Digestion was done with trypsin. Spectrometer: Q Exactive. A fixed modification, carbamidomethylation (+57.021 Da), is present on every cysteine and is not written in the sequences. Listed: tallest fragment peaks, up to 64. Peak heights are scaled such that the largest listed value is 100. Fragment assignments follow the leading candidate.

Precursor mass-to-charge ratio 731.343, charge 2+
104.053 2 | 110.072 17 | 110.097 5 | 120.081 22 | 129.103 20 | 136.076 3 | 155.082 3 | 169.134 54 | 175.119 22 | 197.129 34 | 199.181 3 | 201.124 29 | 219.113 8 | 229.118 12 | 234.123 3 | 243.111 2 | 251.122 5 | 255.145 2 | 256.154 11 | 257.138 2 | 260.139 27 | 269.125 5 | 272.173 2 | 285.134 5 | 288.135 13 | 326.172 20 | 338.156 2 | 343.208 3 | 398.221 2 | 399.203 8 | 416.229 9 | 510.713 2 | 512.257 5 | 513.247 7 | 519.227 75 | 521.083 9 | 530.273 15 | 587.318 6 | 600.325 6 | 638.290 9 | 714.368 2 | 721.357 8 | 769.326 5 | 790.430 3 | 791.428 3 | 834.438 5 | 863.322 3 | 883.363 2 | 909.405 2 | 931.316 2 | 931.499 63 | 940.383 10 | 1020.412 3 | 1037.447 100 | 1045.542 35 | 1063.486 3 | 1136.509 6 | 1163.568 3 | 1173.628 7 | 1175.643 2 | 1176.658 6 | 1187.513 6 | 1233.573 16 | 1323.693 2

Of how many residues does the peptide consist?
Its length is 13 residues.

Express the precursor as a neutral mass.
It comes to 1460.671 Da, via (m/z − 1.00728) × 2.

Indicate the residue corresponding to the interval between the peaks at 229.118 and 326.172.
Taking the difference yields 97.054, in agreement with proline (P), residue mass 97.053.

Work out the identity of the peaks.
175.119 is y1 +R, 638.290 is y5, 769.326 is y6 +M, 883.363 is y7 +N, 940.383 is y8 +G, 1037.447 is y9 +P, 519.227 is y9^2, 1136.509 is y10 +V, 1233.573 is y11 +P, 229.118 is b2 +DI, 326.172 is b3 +P, 1020.412 is y9-NH3, 510.713 is y9-NH3^2, 201.124 is a2, 155.082 is int. PG, 169.134 is int. PV-CO, 197.129 is int. PV, 269.125 is int. PGN, 104.053 is imm M, 136.076 is imm Y

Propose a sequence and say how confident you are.
DIPVPGNMGQYDR [secure, 99%]